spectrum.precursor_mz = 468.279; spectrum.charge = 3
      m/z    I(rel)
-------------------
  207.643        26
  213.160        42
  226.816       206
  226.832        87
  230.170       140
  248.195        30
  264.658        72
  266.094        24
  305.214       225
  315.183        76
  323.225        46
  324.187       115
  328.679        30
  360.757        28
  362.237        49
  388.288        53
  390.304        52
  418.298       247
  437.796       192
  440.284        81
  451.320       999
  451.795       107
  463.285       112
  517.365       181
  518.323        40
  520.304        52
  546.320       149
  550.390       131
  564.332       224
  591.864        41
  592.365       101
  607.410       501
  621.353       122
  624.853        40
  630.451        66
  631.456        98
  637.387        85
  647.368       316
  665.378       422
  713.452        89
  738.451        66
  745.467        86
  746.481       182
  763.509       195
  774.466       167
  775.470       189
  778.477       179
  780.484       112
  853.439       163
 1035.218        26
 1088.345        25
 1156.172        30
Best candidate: [TMTpro]-GTTTMGVK[TMTpro] (0.99)
Molecular formula: C48[13C]14H109N11[15N]4O18S
Calculated monoisotopic mass: 1401.8147 Da
Intensity explained: 48%
Marked peaks:
intact tag: 305.214
b1: 362.237
y1: 451.320
b2: 463.285
b3-H2O: 546.320
y2: 550.390
b3: 564.332
y3: 607.410
a4: 637.387
b4-H2O: 647.368
b4: 665.378
y4: 738.451
b6: 853.439

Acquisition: The proteins had been digested by trypsin. Instrument | Orbitrap Fusion Lumos.